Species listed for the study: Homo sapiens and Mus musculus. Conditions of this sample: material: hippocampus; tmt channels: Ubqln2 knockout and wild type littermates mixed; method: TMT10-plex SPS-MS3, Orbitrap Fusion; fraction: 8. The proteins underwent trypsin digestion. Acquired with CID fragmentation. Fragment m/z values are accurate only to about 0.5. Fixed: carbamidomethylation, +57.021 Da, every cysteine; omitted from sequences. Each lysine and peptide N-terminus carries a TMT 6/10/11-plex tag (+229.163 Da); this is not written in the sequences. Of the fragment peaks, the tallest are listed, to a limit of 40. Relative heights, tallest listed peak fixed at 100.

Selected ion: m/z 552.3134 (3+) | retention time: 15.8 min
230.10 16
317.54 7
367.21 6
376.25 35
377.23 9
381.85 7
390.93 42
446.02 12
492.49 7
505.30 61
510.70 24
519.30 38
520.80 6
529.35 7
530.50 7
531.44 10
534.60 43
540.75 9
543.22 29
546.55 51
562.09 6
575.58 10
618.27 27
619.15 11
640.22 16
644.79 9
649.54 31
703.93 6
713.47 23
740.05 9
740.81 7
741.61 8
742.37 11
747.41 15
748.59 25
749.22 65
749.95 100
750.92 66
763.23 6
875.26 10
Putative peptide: HRQEQELEK
Conf.: confident
Mods: only the fixed ones; Formula: C65[13C]8H121N19[15N]2O22; Theoretical neutral mass: 1653.9204 Da; Bond coverage: 6 of 8; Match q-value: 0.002
Ions assigned: 505.30 y2+; 546.55 parent-H2O+++; 390.93 b4++; 519.30 b6++; 376.25 y1+; 618.27 y3+; 510.70 b6-NH3++ or b6-H2O++; 640.22 b8++; 747.41 y4+; 619.15 y3+ isotope; 377.23 y1+ isotope; 644.79 y8++; 381.85 b4-H2O++; 367.21 b1+